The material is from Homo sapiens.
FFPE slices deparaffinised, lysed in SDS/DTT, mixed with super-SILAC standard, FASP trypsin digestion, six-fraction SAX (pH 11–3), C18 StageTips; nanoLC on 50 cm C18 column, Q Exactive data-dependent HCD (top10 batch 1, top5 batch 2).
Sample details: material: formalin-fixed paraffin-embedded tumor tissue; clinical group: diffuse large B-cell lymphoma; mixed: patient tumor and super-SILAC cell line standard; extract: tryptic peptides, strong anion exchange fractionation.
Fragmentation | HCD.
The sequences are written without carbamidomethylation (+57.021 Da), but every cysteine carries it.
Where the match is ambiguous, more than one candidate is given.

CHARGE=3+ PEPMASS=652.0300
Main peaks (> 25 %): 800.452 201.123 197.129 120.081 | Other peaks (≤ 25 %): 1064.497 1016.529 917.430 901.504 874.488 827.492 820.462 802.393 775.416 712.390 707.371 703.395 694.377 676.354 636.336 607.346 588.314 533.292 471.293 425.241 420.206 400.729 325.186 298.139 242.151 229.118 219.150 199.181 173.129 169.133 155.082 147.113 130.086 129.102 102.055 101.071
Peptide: PVLDSISIIDTPGILSGEK
Reliability: 0.99
PTMs: none
Formula: C87H148N20O30
Calculated mass: 1953.0670 Da
Error: +0.6 ppm
Explained intensity: 41%
Cleavages seen: 10 of 18
Taxon: Homo sapiens
Observed mass: 1953.068 Da
Residues whose order the peaks leave open: P1-V2, L3-D4, S5-S7, G13-I14, S16-E18
Explained peaks: 800.452: y8, 197.129: b2, 694.377: b7-H2O, 400.729: y8++, 1016.529: y10, 147.113: y1, 169.133: a2, 425.241: b4, 703.395: y7, 129.102: y1-H2O, 712.390: b7, 533.292: y5, 420.206: y4, 901.504: y9, 102.055: immonium E, 130.086: y1-NH3, 607.346: b6-H2O